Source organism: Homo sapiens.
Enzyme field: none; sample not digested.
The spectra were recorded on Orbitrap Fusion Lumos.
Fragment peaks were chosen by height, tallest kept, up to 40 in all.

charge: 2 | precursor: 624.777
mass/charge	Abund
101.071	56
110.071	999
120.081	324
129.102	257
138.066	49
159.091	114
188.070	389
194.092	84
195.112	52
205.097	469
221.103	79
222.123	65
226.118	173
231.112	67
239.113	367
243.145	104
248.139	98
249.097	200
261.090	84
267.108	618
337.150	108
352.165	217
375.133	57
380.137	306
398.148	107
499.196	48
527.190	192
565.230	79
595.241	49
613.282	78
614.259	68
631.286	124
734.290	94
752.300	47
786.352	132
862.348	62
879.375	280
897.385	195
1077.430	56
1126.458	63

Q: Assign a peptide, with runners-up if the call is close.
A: HEMENKQFW
Conf.: confident, 99%

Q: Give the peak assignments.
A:
- 110.071: Imm-H
- 267.108: b2
- 205.097: y1
- 239.113: a2
- 120.081: Imm-F
- 380.137: b3-H2O
- 879.375: b7-H2O
- 352.165: y2
- 249.097: b2-H2O
- 897.385: b7
- 527.190: b4
- 159.091: Imm-W
- 398.148: b3
- 243.145: NK internal
- 261.090: EM internal
- 375.133: MEN internal
- 101.071: Imm-Q
- 499.196: a4
- 752.300: b6-NH3

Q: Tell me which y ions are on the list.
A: y1 and y2.